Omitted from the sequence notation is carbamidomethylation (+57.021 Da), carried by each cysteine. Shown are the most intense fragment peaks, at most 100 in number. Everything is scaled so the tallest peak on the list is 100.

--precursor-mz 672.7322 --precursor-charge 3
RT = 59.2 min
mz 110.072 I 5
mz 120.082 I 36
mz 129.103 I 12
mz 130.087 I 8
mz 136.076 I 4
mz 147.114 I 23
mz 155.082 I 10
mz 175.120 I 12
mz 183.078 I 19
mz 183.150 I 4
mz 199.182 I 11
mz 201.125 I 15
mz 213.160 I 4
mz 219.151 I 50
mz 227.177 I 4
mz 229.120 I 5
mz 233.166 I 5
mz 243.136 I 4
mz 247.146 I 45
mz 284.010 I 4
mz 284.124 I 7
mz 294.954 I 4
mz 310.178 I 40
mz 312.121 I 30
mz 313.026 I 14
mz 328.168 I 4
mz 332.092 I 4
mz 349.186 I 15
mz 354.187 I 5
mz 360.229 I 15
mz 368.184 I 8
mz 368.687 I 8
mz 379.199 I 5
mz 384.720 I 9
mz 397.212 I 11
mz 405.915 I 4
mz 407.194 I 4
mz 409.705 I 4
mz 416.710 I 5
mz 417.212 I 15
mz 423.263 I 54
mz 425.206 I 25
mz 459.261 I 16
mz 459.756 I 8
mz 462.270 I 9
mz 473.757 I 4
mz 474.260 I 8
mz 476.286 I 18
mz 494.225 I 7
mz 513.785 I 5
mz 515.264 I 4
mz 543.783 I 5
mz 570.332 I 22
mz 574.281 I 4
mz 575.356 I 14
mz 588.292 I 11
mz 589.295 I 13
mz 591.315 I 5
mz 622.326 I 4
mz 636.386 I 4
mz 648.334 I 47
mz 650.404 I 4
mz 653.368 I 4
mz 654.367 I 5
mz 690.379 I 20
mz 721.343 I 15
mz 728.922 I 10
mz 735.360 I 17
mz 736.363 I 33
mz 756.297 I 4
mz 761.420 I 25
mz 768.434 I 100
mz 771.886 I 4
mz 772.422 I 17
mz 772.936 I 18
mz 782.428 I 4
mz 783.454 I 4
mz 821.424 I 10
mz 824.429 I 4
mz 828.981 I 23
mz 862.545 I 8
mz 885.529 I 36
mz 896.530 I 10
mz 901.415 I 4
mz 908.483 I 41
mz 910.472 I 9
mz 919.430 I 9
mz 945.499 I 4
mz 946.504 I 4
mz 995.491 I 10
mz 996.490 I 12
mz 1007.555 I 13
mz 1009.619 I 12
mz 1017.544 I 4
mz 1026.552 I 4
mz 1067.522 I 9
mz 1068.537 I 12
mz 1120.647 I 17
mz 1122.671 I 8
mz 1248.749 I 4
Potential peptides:
  FVILSAHKLVFIGDTLSR (firm, 99%)
Modifications: none; Molecular formula: C95H154N24O24; Theoretical neutral mass: 2015.1568 Da; Precursor mass error: +8.9 ppm; Species: Homo sapiens; Order not fixed by the main ion series: F1-V2, A6-H7, T15-S17
Interpreted peaks: 175.12 y1 | 476.29 y4 | 591.32 y5 | 648.33 y6 | 761.42 y7 | 908.48 y8 | 1007.56 y9 | 1120.65 y10 | 1248.75 y11 | 728.92 y13(2+) | 772.42 y14(2+) | 828.98 y15(2+) | 885.53 y16(2+) | 247.15 b2 | 360.23 b3 | 768.43 b7 | 384.72 b7(2+) | 896.53 b8 | 1009.62 b9 | 459.26 y4-NH3 | 574.28 y5-NH3 | 219.15 a2 | 199.18 IL-CO internal | 201.13 LS internal | 213.16 VI internal | 227.18 IL internal | 110.07 imm(H) | 120.08 imm(F)

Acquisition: Source species: Homo sapiens. The proteins underwent trypsin digestion. Fragmentation: HCD.